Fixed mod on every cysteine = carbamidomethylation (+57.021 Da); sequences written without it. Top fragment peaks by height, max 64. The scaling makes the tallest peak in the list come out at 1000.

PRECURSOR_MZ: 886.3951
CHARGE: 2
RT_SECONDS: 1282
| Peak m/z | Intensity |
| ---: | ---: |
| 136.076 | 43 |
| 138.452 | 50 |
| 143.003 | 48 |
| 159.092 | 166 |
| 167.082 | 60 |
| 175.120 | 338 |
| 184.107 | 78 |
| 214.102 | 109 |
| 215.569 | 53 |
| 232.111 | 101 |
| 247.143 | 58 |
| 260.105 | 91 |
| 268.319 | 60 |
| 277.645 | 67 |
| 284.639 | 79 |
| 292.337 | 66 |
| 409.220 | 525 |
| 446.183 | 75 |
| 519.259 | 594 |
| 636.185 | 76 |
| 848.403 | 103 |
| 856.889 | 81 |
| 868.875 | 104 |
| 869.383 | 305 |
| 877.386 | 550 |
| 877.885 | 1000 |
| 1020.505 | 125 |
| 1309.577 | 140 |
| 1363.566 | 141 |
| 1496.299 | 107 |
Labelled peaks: 175.120 (y(1) +R), 409.220 (y(3) +AY), 519.259 (y(9)²⁺), 260.105 (b(2) +QM), 446.183 (b(3) +W), 1363.566 (b(12)), 848.403 (y(7)-NH3), 1309.577 (y(12)-NH3), 232.111 (a(2)), 877.386 (p-H2O²⁺), 877.885 (p-NH3²⁺), 136.076 (imm(Y)), 159.092 (imm(W))
Possible peptides:
#1 QMWSSDTAGQRDAYR [90%]
Modifications: none
Calculated mass: 1770.7744 Da
Share of listed intensity explained: 72%
Cleavages seen: 5 of 14
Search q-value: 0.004
Observed mass: 1770.776 Da
Order taken from the database: Q1-M2, S4-D6, T7-D12, A13-Y14

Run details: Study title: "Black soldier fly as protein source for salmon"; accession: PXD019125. Species of origin: Salmo salar. Experimental condition: material: skin mucus; time: 7 weeks of feeding. Proteins were subjected to digestion with trypsin. Spectra were recorded on Q Exactive using HCD fragmentation.